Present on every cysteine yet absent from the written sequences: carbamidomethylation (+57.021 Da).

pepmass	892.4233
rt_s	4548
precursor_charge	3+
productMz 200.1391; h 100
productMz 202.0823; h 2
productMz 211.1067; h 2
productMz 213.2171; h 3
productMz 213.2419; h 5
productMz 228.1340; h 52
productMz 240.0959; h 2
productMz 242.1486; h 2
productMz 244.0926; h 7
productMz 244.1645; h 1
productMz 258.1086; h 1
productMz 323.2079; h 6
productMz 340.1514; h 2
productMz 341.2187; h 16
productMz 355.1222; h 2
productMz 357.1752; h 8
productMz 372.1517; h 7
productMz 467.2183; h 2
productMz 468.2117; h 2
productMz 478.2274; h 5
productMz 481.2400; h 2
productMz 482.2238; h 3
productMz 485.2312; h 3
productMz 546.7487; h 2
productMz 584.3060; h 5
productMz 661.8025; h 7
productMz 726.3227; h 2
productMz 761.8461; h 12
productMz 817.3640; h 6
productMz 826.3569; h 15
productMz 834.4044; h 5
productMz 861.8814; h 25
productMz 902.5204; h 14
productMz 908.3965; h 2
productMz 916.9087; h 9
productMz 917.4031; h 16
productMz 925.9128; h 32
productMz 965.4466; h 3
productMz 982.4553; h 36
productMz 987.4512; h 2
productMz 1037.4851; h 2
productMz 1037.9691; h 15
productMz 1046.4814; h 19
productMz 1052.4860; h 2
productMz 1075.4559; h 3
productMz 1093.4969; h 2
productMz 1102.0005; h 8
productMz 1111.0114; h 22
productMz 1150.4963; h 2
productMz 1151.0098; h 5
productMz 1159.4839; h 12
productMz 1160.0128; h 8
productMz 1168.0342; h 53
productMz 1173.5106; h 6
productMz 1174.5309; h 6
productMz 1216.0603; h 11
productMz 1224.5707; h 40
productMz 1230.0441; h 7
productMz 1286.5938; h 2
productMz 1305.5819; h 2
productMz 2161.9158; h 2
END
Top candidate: NILNEQLQAEAEMVEEARETSDR (secure, 99%)
Mods: none
Formula: C108H179N33O44S
Theoretical neutral mass: 2674.2504 Da
Bonds covered: 15 of 22
From protein: Myosin motor domain-containing protein (DPMN_026642, A0A9D4RDQ0)
Location: 783-805
Observed mass: 2674.248 Da
Stretches of unproven order: N1-I2, M13-V14, A17-E19, T20-R23
Fragment annotation:
mz,ion
478.2274,y4
834.4044,y7
482.2238,y8 2+
546.7487,y9 2+
661.8025,y11 2+
726.3227,y12 2+
761.8461,y13 2+
826.3569,y14 2+
861.8814,y15 2+
925.9128,y16 2+
982.4553,y17 2+
1046.4814,y18 2+
1111.0114,y19 2+
1168.0342,y20 2+
1224.5707,y21 2+
228.1340,b2
341.2187,b3
584.3060,b5
1075.4559,y9-NH3
1174.5309,y10-NH3
1305.5819,y11-NH3
916.9087,y16-H2O 2+
917.4031,y16-NH3 2+
1037.4851,y18-H2O 2+
1037.9691,y18-NH3 2+
1102.0005,y19-H2O 2+
1216.0603,y21-NH3 2+
211.1067,b2-NH3
323.2079,b3-H2O
200.1391,a2
240.0959,internal EQ-H2O
242.1486,internal QL
244.0926,internal NE
258.1086,internal EQ
357.1752,internal LNE
372.1517,internal NEQ

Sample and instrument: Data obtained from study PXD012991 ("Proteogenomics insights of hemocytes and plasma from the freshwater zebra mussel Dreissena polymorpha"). The sample derives from Dreissena polymorpha. Proteins were cut into peptides with trypsin. What were the spectra measured on? Q Exactive.